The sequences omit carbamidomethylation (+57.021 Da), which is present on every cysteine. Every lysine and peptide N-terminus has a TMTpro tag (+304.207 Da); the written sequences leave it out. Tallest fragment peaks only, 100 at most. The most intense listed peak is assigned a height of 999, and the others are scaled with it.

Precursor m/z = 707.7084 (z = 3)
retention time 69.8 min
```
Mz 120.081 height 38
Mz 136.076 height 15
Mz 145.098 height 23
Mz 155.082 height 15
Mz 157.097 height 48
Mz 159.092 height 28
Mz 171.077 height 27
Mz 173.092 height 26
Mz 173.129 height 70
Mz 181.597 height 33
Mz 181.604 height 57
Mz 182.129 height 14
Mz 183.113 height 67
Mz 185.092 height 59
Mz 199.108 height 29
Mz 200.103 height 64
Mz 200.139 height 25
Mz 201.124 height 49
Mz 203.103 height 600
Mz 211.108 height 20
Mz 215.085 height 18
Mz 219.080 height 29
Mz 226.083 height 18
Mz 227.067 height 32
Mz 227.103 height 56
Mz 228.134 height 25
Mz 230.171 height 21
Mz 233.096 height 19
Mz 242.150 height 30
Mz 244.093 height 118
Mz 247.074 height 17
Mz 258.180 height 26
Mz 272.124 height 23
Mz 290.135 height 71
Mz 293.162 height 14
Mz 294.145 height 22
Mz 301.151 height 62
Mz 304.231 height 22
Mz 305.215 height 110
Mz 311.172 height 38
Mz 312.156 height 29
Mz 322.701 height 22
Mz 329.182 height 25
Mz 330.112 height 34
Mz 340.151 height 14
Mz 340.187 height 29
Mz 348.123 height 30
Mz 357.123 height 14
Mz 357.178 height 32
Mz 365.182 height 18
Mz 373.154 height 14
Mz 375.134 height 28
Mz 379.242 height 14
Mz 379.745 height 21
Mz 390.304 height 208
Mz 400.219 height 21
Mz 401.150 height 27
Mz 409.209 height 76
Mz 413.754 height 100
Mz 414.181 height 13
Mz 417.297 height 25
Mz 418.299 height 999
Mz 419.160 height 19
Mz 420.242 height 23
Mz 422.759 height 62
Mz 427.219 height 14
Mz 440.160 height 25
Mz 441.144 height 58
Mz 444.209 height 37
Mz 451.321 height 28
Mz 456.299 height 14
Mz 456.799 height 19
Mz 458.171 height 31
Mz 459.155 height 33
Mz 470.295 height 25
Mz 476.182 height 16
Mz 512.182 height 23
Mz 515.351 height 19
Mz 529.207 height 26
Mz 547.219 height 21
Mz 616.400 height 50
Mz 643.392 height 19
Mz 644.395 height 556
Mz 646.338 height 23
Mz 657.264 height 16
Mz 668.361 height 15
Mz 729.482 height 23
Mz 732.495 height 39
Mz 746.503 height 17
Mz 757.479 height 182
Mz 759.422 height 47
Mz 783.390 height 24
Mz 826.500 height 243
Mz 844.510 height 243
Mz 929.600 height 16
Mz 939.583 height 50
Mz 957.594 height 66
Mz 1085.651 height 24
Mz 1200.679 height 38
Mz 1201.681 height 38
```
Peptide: IPEISIQDMTAQVTSPS
ID confidence: 99%
Chemical formula: C85[13C]7H154N20[15N]2O32S; Theoretical neutral mass: 2120.0996 Da; Backbone bonds with an ion: 10 of 16; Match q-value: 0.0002; Protein match: Filamin-A (Flna, Q8BTM8); Residues: 2166-2182; Species: Mus musculus
Peak annotations:
ion	m/z
int TA-CO	145.098
int TA-H2O	155.082
int TA	173.092
int IS-CO	173.129
int IS-H2O	183.113
y2-H2O	185.092
int PE-CO	199.108
int AQ	200.103
int QV-CO	200.139
int IS	201.124
y2	203.103
int MT-H2O	215.085
int DM-CO	219.080
int PE	227.103
int QV	228.134
int MT	233.096
int IQ	242.150
int QD	244.093
int DM	247.074
y3-H2O	272.124
y3	290.135
int TAQ	301.151
cleaved tag	305.215
int SIQ-H2O	311.172
int SIQ	329.182
int DMT-H2O	330.112
int PEI	340.187
int DMT	348.123
int IQD	357.178
int QDM	375.134
a1	390.304
int TAQV	400.219
b1	418.299
int DMTA	419.160
int PEIS	427.219
int SIQD	444.209
int QDMT	476.182
b2	515.351
a3	616.400
b3	644.395
int PEISIQ	668.361
a4	729.482
b4	757.479
b5-H2O	826.500
b5	844.510
a6	929.600
b6-H2O	939.583
b6	957.594
b7	1085.651
b8	1200.679
b8 isotope	1201.681

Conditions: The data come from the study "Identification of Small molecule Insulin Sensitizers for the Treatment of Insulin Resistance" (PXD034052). The sample under study is from Mus musculus. The sample: multiplex: pooled TMTpro-16plex channels of mixed experimental conditions. The digesting enzyme was trypsin. Acquisition: HCD on Orbitrap Eclipse.